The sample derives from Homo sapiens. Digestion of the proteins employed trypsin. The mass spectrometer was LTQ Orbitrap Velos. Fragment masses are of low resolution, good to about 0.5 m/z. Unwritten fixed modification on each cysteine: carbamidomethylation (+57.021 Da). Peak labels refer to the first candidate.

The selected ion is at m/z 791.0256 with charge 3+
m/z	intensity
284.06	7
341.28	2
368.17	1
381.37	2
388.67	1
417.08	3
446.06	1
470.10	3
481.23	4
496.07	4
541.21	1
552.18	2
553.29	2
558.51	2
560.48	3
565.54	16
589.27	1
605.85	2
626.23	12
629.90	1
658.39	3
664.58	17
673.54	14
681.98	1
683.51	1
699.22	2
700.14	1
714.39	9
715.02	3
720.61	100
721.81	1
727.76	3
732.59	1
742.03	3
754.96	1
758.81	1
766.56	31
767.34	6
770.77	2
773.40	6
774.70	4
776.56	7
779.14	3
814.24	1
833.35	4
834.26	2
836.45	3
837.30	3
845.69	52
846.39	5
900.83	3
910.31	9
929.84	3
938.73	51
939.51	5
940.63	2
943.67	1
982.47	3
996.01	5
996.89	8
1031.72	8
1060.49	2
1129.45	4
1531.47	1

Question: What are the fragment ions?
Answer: y_8 at 833.35, y_8^2 at 417.08, y_9^2 at 481.23, y_11 at 1129.45, y_11^2 at 565.54, y_13^2 at 673.54, y_15^2 at 766.56, y_17^2 at 845.69, y_18^2 at 910.31, y_19^2 at 938.73, y_19^3 at 626.23, y_20^2 at 996.01, y_21^2 at 1031.72, y_22^3 at 720.61, b_5 at 496.07, y_17-H2O^2 at 836.45, y_18-H2O^2 at 900.83, y_20^3 or y_13-H2O^2 at 664.58, y_22-H2O^3 or b_22^3 at 714.39, y_8 isotope at 834.26

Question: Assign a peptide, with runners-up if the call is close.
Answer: {"(pyro)-QTPADGEASGESEPAKGSEEAKGR": "confident"}